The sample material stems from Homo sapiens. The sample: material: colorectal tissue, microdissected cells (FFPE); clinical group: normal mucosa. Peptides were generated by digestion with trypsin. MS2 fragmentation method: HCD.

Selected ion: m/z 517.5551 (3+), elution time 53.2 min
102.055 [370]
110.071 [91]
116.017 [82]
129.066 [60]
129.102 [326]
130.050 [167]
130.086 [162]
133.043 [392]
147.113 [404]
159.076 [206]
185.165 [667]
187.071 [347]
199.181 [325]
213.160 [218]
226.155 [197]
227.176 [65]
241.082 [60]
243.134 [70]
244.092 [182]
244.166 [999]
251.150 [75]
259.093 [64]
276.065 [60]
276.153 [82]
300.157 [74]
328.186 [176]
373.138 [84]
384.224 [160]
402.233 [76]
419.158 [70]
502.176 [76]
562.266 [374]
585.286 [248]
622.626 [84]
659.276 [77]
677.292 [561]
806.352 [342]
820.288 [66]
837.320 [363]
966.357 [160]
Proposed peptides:
- LVDAGEEC(cam)DC(cam)GTPK (99%)
Modifications: carbamidomethylation on C8 and carbamidomethylation on C10; Theoretical neutral mass: 1549.6389 Da; Mass error: +3.0 ppm; Share of listed intensity explained: 82%; Bonds covered: 9 of 13; Protein match: Disintegrin and metalloproteinase domain-containing protein 9 (ADAM9, Q13443); Position in protein: 421-434; Observed mass: 1549.643 Da; Order not shown by the fragments: L1-V2, A4-E6, G11-T12
Identified fragments: 244.166 [y2] | 185.165 [a2] | 677.292 [y6] | 147.113 [y1] | 133.043 [immonium C(cam)] | 562.266 [y5] | 102.055 [immonium E] | 837.320 [y7] | 187.071 [int(DA)] | 129.102 [y1-H2O] | 585.286 [b6] | 213.160 [b2] | 159.076 [int(GT)] | 226.155 [y2-H2O] | 244.092 [int(DAG)] | 328.186 [b3] | 130.086 [y1-NH3] | 966.357 [y8] | 384.224 [y4-H2O] | 373.138 [int(DAGE)] | 659.276 [y6-H2O] | 402.233 [y4] | 419.158 [y7^2] | 820.288 [y7-NH3] | 259.093 [int(EE)] | 276.065 [int(C(cam)D)] | 241.082 [int(EE-H2O)] | 129.066 [int(AG)]